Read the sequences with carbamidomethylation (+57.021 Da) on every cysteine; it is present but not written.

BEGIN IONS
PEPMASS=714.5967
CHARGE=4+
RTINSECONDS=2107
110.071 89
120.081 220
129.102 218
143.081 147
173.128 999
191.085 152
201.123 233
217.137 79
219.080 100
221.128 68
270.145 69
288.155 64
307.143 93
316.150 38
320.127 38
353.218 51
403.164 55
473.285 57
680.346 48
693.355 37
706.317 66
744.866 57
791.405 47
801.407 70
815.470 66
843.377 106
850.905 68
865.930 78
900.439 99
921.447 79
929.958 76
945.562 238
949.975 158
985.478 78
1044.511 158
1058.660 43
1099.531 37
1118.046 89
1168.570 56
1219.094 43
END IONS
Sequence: SISMTTFTQQEIEFLQKHGNEVCK (secure, 99%)
Modifications: only the fixed ones
Molecular formula: C123H195N33O41S2
Theoretical neutral mass: 2854.3630 Da
Explained intensity: 73%
Cleavages seen: 15 of 23
Protein: Arf-GAP domain and FG repeat-containing protein 1 (AGFG1, P52594)
Protein's organism: Homo sapiens
Residues whose order the peaks leave open: S1-I2, T8-Q9, F14-L15, Q16-K17, G19-V22, C23-K24
Peak assignments:
110.071,immonium H
120.081,immonium F
129.102,y1-H2O
173.128,a2
191.085,internal SM-CO
201.123,b2
219.080,internal SM
270.145,b3-H2O
288.155,b3
307.143,y2
316.150,y5-H2O(2+)
320.127,internal SMT
680.346,y11(2+)
706.317,y6
744.866,y12(2+)
801.407,y13(2+)
843.377,y7
865.930,y14(2+)
921.447,y15-NH3(2+)
929.958,y15(2+)
985.478,y16-NH3(2+)
1044.511,y17(2+)
1099.531,y9
1118.046,y18(2+)
1168.570,y19(2+)
1219.094,y20(2+)

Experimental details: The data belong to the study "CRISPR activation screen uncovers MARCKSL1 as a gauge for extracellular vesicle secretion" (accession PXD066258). Sample source (organism): Homo sapiens. Digested with trypsin. Fragmentation was carried out by HCD.